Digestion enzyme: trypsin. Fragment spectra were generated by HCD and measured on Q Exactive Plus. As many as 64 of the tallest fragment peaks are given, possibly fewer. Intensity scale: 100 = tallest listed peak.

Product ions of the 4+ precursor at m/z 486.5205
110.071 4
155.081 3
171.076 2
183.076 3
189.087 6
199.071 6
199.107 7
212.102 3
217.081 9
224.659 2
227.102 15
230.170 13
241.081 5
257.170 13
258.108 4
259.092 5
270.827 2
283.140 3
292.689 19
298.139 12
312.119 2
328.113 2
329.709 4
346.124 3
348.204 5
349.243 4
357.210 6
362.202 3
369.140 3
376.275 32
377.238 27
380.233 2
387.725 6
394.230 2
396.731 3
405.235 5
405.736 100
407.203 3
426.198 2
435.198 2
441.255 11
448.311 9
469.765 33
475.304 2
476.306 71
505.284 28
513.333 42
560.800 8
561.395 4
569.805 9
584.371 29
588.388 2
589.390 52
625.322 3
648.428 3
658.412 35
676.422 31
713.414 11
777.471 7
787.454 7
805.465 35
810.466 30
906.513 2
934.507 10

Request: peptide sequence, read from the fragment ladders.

Precursor m/z = 486.5205, charge = 4+, neutral mass = 1942.053 Da.

y series, C-terminal end first, starting from the mass of water plus a proton (19.018):
y1 376.275: +357.257 = K(+229.16)
y2 513.333: +137.058 = H
y3 584.371: +71.038 = A
y4 713.414: +129.043 = E
y5 810.466: +97.052 = P
Subtract the last y ion from the whole peptide (MH+): 1132.59 = a gap of unknown composition

The b series goes from the N-terminus, and its starting value is a proton (1.007):
b1 377.238: +376.231 = F with the terminal +229.16
b2 476.306: +99.068 = V
b3 589.390: +113.084 = L/I
b4 676.422: +87.032 = S
b5 805.465: +129.043 = E
b6 934.507: +129.042 = E

Between the cleavages of b 934.507 and y 810.466, by the precursor mass: 199.09 = maybe A + Q; order not shown

Combined: (tmt)-FVLSEE(199.09 Da)PEAHK(tmt). These steps give only the mass of each gap. L stands for leucine or isoleucine, which have the same mass.

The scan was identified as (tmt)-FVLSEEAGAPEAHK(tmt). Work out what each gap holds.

199.09: AGA, 199.096 by calculation
Peptide mass: 1942.057 Da (calculated).

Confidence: 99%
Peaks accounted for: 110.07 -> immonium H; 189.09 -> internal-SE-28; 199.07 -> internal-SE-18; 199.11 -> internal-PE-28; 217.08 -> internal-SE; 227.10 -> internal-PE; 230.17 -> intact tag; 241.08 -> internal-EE-18; 257.17 -> y2^2; 258.11 -> internal-EAG; 259.09 -> internal-EE; 270.83 -> y5^3; 292.69 -> y3^2; 298.14 -> internal-APE; 328.11 -> internal-SEE-18; 346.12 -> internal-SEE; 348.20 -> y4-18^2; 349.24 -> a1; 357.21 -> y4^2; 376.28 -> y1; 377.24 -> b1; 396.73 -> y5-18^2; 405.74 -> y5^2; 435.20 -> internal-PEAH; 441.26 -> y6^2; 448.31 -> a2; 469.77 -> y7^2; 476.31 -> b2; 505.28 -> y8^2; 513.33 -> y2; 560.80 -> y9-18^2; 561.40 -> a3; 569.81 -> y9^2; 584.37 -> y3; 589.39 -> b3; 625.32 -> y10-18^2; 648.43 -> a4; 658.41 -> b4-18; 676.42 -> b4; 713.41 -> y4; 777.47 -> a5; 787.45 -> b5-18; 805.47 -> b5; 810.47 -> y5; 906.51 -> a6; 934.51 -> b6